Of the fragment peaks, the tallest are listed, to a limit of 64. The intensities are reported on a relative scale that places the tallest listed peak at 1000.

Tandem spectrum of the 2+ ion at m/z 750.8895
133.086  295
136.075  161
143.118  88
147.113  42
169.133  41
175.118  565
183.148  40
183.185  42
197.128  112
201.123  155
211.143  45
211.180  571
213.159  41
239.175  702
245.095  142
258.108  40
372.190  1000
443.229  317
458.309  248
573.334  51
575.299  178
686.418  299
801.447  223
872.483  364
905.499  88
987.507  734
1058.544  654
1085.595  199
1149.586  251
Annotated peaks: 175.118 y(1); 213.159 internal LV; 258.108 internal AAD; 372.190 b(3); 443.229 b(4); 458.309 y(4); 573.334 y(5); 686.418 y(6); 801.447 y(7); 872.483 y(8); 987.507 y(9); 1058.544 y(10)
Interpretation: [-17.0265]-QFLAADADLDALVR
Match probability: 0.99
PTMs: cyclisation to pyroglutamate on the N-terminus | Precursor mass error: +1.6 ppm | Intensity explained: 59% | Bond coverage: 9 of 13 | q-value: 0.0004

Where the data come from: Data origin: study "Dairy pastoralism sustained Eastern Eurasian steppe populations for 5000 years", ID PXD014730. Sample details: organism: Homo sapiens (ancient); material: dental calculus; extract: demineralized, SP3 protein extraction. Protein cleavage by trypsin. The experiment used Q Exactive as its mass spectrometer.